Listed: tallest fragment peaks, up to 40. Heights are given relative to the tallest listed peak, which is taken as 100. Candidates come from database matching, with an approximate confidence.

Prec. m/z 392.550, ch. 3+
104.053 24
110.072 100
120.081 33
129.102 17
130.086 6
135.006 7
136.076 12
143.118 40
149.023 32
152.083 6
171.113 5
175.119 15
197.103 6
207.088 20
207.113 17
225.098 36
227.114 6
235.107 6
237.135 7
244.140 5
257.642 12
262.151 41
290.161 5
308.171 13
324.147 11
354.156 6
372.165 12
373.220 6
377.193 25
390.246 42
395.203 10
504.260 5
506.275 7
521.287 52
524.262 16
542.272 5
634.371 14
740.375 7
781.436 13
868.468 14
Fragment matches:
390.246  y3 +SRK
521.287  y4 +M
634.371  y5 +L
781.436  y6 +F
868.468  y7 +S
171.113  b2 +AV
308.171  b3 +H
395.203  b4 +S
542.272  b5 +F
129.102  y1-H2O
130.086  y1-NH3
373.220  y3-NH3
504.260  y4-NH3
290.161  b3-H2O
377.193  b4-H2O
524.262  b5-H2O
143.118  a2
197.103  internal HS-CO
207.088  internal HS-H2O
207.113  internal SF-CO
225.098  internal HS
235.107  internal SF
237.135  internal VH
244.140  internal SR
354.156  internal HSF-H2O
372.165  internal HSF
104.053  imm M
110.072  imm H
120.081  imm F
Interpretation: AVHSFLMSRK
Reliability: 0.99
Chemical formula: C52H86N16O13S
Theoretical neutral mass: 1174.6281 Da
Explained intensity: 78%
Backbone bonds with an ion: 6 of 9
From protein: Diamine oxidase [copper-containing] (Aoc1, Q8JZQ5)

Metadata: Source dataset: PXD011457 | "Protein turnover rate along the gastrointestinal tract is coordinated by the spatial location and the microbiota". The sample is from Mus musculus. Experimental condition: fraction: SAX fraction pH 11. Digested with trypsin. Peptides were fragmented with HCD.